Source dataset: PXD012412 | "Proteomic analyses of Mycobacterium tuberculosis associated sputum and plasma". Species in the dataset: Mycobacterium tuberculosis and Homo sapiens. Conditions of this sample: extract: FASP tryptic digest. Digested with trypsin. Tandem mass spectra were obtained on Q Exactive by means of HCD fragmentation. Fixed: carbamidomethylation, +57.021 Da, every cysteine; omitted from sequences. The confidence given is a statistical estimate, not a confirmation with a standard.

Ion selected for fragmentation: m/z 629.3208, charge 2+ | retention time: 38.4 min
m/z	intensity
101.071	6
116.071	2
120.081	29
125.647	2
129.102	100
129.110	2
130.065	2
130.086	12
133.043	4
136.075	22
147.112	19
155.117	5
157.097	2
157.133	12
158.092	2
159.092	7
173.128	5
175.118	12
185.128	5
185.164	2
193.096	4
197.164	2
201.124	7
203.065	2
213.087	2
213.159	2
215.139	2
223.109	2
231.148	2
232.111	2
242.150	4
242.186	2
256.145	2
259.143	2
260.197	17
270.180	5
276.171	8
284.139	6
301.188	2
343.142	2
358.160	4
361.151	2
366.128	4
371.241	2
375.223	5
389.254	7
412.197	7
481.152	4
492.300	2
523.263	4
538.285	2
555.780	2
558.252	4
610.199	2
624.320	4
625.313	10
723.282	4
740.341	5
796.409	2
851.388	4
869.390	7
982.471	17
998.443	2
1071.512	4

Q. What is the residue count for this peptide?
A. Length: 10 residues.

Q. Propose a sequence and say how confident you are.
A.
* FKLEDSYDLK 0.99

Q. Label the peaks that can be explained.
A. 147.112: y1 | 260.197: y2 | 375.223: y3 | 538.285: y4 | 625.313: y5 | 740.341: y6 | 869.390: y7 | 982.471: y8 | 276.171: b2 | 389.254: b3 | 998.443: b8 | 129.102: y1-H2O | 130.086: y1-NH3 | 242.186: y2-H2O | 259.143: b2-NH3 | 371.241: b3-H2O | 358.160: internal LED | 366.128: internal DSY | 481.152: internal DSYD | 120.081: F immonium | 136.075: Y immonium

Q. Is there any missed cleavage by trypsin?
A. Yes, 1: after K2.

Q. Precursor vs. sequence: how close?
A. Referenced to the computed m/z of 629.3217, the error is -1.4 ppm.